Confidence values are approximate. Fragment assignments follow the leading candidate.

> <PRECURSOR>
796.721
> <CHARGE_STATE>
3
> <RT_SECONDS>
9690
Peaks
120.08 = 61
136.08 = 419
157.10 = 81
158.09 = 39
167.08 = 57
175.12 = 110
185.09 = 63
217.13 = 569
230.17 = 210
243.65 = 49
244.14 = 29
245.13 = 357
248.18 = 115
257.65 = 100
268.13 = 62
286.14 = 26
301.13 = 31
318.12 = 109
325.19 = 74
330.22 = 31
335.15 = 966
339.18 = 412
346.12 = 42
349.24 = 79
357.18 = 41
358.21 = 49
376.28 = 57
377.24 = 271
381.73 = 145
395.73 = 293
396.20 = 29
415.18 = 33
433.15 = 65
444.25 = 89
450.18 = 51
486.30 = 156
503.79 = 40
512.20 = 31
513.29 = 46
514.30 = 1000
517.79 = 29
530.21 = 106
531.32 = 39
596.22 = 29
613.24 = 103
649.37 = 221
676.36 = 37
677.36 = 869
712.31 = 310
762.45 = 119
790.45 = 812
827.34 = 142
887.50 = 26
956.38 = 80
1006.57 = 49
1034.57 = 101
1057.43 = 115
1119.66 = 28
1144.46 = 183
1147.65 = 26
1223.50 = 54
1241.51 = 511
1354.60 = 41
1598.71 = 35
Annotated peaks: 120.08: Imm-F | 136.08: Imm-Y | 157.10: internal-PS-CO | 158.09: y1-NH3 | 167.08: internal-PS-H2O | 175.12: y1 | 185.09: internal-PS | 217.13: internal-PF-CO | 230.17: whole tag | 245.13: internal-PF | 257.65: b2(2+) | 268.13: internal-PST-H2O | 286.14: internal-PST | 301.13: internal-HY | 318.12: y2-NH3 | 335.15: y2 | 339.18: b3(2+) | 346.12: internal-TED | 349.24: a1 | 358.21: internal-LPF | 377.24: b1 | 395.73: b4(2+) | 415.18: internal-PSTE | 433.15: y3-NH3 | 444.25: b5(2+) | 450.18: y3 | 486.30: a2 | 514.30: b2 | 517.79: b6(2+) | 530.21: internal-PSTED | 596.22: y4-NH3 | 613.24: y4 | 649.37: a3 | 677.36: b3 | 712.31: y5 | 762.45: a4 | 790.45: b4 | 827.34: y6 | 887.50: b5 | 956.38: y7 | 1006.57: a6 | 1034.57: b6 | 1057.43: y8 | 1119.66: a7 | 1144.46: y9 | 1147.65: b7 | 1223.50: y10-H2O | 1241.51: y10 | 1354.60: y11 | 1598.71: y13
Best hit: [TMT6plex]-FHYLPFLPSTEDVYDC[Carbamidomethyl]R [99%]
Mods: a TMT 6/10/11-plex tag on the N-terminus and carbamidomethylation on C16; Formula: C108[13C]4H159N24[15N]O31S; Theoretical neutral mass: 2387.1459 Da; Share of listed intensity explained: 93%; Bond coverage: 16 of 16; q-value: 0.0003; From protein: HLA class II histocompatibility antigen, DR alpha chain (HLA-DRA, P01903); Position in protein: 173-189; Neutral mass: 2387.141 Da

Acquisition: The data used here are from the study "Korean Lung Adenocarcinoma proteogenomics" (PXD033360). The sample comes from Homo sapiens. The sample: material: lung tissue; clinical group: never-smoker lung adenocarcinoma without EGFR or ALK alteration; extract: tryptic peptides, high-pH reversed-phase fraction, global proteome; fraction: 5. Protease used: trypsin. Instrument and fragmentation method: Q Exactive, HCD.